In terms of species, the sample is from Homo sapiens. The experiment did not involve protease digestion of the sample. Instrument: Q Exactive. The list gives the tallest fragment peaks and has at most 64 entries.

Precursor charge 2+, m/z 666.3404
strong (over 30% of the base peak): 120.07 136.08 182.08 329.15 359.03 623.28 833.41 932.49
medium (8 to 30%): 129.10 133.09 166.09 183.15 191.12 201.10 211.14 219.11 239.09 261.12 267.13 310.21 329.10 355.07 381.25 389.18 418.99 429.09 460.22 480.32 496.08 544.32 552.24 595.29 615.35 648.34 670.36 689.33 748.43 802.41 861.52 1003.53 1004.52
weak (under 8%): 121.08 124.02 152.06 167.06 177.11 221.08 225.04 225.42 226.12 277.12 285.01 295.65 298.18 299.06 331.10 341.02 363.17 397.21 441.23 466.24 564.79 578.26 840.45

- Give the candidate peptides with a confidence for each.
  YPYQAPLVAFY
Est. probability: 98%

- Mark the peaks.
  182.08 → y1
329.15 → y2
261.12 → b2
552.24 → b4
623.28 → b5
833.41 → b7
932.49 → b8
1003.53 → b9
595.29 → a5
310.21 → internal-PLV
363.17 → internal-YQA
381.25 → internal-APLV
389.18 → internal-PYQ
460.22 → internal-PYQA
670.36 → internal-PYQAPL
136.08 → immonium Y

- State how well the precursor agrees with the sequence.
  Since the calculated m/z is 666.3372, the error works out to +4.9 ppm.